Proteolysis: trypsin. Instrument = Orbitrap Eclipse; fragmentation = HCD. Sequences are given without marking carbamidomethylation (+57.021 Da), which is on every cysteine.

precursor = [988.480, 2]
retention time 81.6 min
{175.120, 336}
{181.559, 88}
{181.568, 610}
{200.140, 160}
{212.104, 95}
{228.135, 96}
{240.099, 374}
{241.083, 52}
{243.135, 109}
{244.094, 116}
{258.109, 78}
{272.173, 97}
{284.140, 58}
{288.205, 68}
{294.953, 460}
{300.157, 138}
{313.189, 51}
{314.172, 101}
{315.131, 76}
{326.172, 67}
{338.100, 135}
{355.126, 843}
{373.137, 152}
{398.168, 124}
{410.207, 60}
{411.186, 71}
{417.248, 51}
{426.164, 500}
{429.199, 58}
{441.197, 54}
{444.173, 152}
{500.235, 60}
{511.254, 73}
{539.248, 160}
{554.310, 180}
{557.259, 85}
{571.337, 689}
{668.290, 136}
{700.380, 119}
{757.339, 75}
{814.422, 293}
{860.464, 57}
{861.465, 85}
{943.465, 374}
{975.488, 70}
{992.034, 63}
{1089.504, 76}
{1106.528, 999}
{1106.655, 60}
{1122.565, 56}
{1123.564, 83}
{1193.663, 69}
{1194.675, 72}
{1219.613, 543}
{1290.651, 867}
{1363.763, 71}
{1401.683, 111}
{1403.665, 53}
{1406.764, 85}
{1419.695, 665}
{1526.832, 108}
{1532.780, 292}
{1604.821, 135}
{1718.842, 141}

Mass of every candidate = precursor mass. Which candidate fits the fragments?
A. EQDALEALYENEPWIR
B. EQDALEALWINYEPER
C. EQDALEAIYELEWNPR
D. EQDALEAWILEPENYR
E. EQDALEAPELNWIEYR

Which one? A, EQDALEALYENEPWIR. How many b and y ions does each candidate match? 17 for A, 12 for B, 15 for C, 11 for D and 12 for E.

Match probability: 0.99
Marked peaks: y1 175.120, y2 288.205, y4 571.337, y5 700.380, y6 814.422, y7 943.465, y8 1106.528, y9 1219.613, y10 1290.651, y11 1419.695, y12 1532.780, y14 1718.842, b2 258.109, b3 373.137, b4 444.173, b5 557.259, b7 757.339, y4-NH3 554.310, y8-NH3 1089.504, y11-H2O 1401.683, b2-H2O 240.099, b2-NH3 241.083, b3-H2O 355.126, b4-H2O 426.164, b5-H2O 539.248, b6-H2O 668.290, int(LE) 243.135, int(QD) 244.094, int(PW) 284.140, int(DAL) 300.157, int(ALE) 314.172, int(QDA) 315.131, int(DALE) 429.199